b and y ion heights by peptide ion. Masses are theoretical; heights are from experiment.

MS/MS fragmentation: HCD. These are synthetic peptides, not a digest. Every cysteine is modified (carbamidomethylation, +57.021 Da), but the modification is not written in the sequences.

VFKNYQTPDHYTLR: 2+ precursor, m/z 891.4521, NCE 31
175.1190|17 "y1";
247.1441|12 "b2";
288.2030|6 "y2";
375.2391|8 "b3";
389.2507|14 "y3";
489.2820|35 "b4";
552.3140|12 "y4";
647.3148|4 "y10++";
652.3453|15 "b5";
689.3729|88 "y5";
704.3362|13 "y11++";
768.3837|55 "y12++";
780.4039|10 "b6";
804.3963|5 "b13++";
804.3999|5 "y6";
841.9179|17 "y13++";
881.4516|10 "b7";
901.4526|100 "y7";
1002.5003|59 "y8";
1093.5312|6 "b9";
1130.5588|50 "y9";
1230.5902|2 "b10";
1293.6222|52 "y10";
1407.6652|54 "y11";
1535.7601|6 "y12"

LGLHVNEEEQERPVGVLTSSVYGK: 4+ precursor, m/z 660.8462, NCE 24
147.1128|2 "y1";
171.1128|1 "b2";
204.1343|4 "y2";
320.6687|3 "y6++";
367.1976|8 "y3";
371.1925|11 "y7++";
427.7346|7 "y8++";
446.7298|3 "b8++";
466.2660|6 "y4";
478.9039|2 "b12+++";
511.2511|4 "b9++";
511.2548|4 "b13+++";
520.3242|2 "b5";
553.2980|18 "y5";
563.2848|8 "b15+++";
575.2804|2 "b10++";
596.3076|4 "b16+++";
640.3301|37 "y6";
667.6848|13 "b18+++";
717.8522|2 "b12++";
741.3777|55 "y7";
810.4412|9 "y15++";
815.9128|5 "b14++";
824.0906|3 "y22+++";
843.0978|3 "y23+++";
844.4235|57 "b15++";
854.4618|12 "y8";
874.9625|4 "y16++";
892.4523|4 "b8";
893.9578|100 "b16++";
950.4998|27 "b17++";
1001.0236|3 "b18++"

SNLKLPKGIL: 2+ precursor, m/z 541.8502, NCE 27
132.1019|41 "y1";
202.0822|100 "b2";
245.1860|17 "y2";
302.2074|6 "y3";
315.1663|35 "b3";
384.7707|7 "y7++";
419.7609|12 "b8++";
441.3128|24 "y8++";
443.2613|13 "b4";
476.3029|66 "b9++";
527.3552|66 "y5";
556.3453|58 "b5";
640.4392|71 "y6";
768.5342|66 "y7";
781.4930|8 "b7";
838.5145|23 "b8";
881.6182|24 "y8"

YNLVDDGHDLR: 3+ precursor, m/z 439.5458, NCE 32
175.1190|17 "y1";
270.6481|19 "y4++";
278.1135|44 "b2";
288.2030|100 "y2";
299.1588|25 "y5++";
356.6723|28 "y6++";
391.1976|4 "b3";
403.2299|26 "y3";
414.1858|50 "y7++";
463.7200|26 "y8++";
520.2620|6 "y9++";
540.2889|11 "y4";
577.2834|1 "y10++";
597.3104|45 "y5";
712.3373|30 "y6";
827.3642|73 "y7";
926.4326|24 "y8"

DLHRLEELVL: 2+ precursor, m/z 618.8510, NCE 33
132.1019|24 "y1";
229.1183|9 "b2";
231.1703|22 "y2";
318.1848|5 "b5++";
382.7061|10 "b6++";
447.2274|99 "b7++";
503.7694|100 "b8++";
504.7955|3 "y8++";
522.2783|3 "b4";
553.3036|17 "b9++";
635.3624|4 "b5";
764.4050|8 "b6";
871.5247|2 "y7";
893.4476|43 "b7";
1006.5316|47 "b8";
1008.5837|4 "y8";
1105.6000|10 "b9"

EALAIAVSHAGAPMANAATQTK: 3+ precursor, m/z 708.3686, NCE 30
147.1128|31 "y1";
201.0870|76 "b2";
314.1711|28 "b3";
367.1956|63 "y7++";
516.7607|31 "y10++";
552.2793|21 "y11++";
728.3541|21 "y15++";
733.3839|24 "y7";
804.4210|36 "y8";
813.4069|64 "y17++";
869.9489|72 "y18++";
905.4674|68 "y19++";
1032.5143|100 "y10";
1091.5844|21 "b12";
1160.5729|63 "y12";
1231.6100|25 "y13"

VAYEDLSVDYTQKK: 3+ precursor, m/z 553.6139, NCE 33
147.1128|47 "y1";
171.1128|98 "b2";
275.2078|24 "y2";
334.1761|8 "b3";
403.2664|9 "y3";
484.7560|24 "y8++";
504.3140|24 "y4";
541.2980|25 "y9++";
598.8115|38 "y10++";
663.3328|46 "y11++";
667.3774|58 "y5";
744.8644|84 "y12++";
780.3831|67 "y13++";
782.4043|81 "y6";
881.4727|56 "y7";
968.5048|100 "y8";
1081.5887|22 "y9";
1196.6157|38 "y10";
1325.6583|16 "y11"

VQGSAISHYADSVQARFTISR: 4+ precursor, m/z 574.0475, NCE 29
175.1190|2 "y1";
228.1343|16 "b2";
285.1557|1 "b3";
372.1878|1 "b4";
390.7036|1 "b8++";
425.7483|1 "y7++";
476.2827|1 "y4";
489.7776|1 "y8++";
505.2634|1 "y13+++";
539.3118|1 "y9++";
550.9498|5 "y14+++";
579.9604|12 "y15+++";
582.8278|11 "y10++";
617.6551|6 "y16+++";
623.3511|1 "y5";
640.3413|5 "y11++";
641.3342|7 "y17+++";
670.3448|7 "y18+++";
675.8599|12 "y12++";
678.0131|1 "b19+++";
689.3520|100 "y19+++";
732.0381|10 "y20+++";
757.3915|17 "y13++";
825.9210|8 "y14++";
869.4370|19 "y15++";
925.9790|2 "y16++";
961.4976|1 "y17++";
1005.0136|1 "y18++";
1033.5243|1 "y19++"